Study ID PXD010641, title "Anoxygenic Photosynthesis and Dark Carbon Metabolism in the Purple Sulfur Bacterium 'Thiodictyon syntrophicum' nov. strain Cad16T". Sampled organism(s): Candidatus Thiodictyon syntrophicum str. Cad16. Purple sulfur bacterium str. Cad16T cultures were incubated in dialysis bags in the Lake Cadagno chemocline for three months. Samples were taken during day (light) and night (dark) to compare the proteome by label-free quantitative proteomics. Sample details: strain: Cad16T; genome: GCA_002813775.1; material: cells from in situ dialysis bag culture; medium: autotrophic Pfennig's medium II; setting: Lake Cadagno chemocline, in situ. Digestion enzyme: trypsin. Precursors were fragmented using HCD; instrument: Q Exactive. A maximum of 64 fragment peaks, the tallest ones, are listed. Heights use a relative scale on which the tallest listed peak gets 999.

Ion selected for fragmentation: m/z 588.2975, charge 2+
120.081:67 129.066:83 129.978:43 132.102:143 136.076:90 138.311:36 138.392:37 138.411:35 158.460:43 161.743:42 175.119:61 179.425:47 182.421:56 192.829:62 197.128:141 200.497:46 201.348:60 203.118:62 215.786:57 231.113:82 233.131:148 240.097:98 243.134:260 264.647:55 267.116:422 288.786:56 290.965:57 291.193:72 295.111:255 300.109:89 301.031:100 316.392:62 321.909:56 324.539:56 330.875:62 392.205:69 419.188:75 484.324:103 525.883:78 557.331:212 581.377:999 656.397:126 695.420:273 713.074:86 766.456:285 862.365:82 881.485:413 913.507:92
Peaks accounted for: 175.119 y1 +R | 484.324 y4 +PVL | 581.377 y5 +P | 291.193 y5²⁺ | 695.420 y6 +N | 766.456 y7 +A | 881.485 y8 +D | 295.111 b2 +M[Oxidation]F | 231.113 b2-CH4SO | 267.116 a2 | 197.128 internal PV | 120.081 Imm-F
Best candidate: M[Oxidation]FDANPPVLR - secure, 99%
Formula: C52H82N14O15S
Bonds covered: 6 of 9
From protein: Uncharacterized protein (THSYN_28540, A0A2K8UG44)
Residues: 3-12
Organism: Candidatus Thiodictyon
Residues whose order the peaks leave open: M1-F2, P7-L9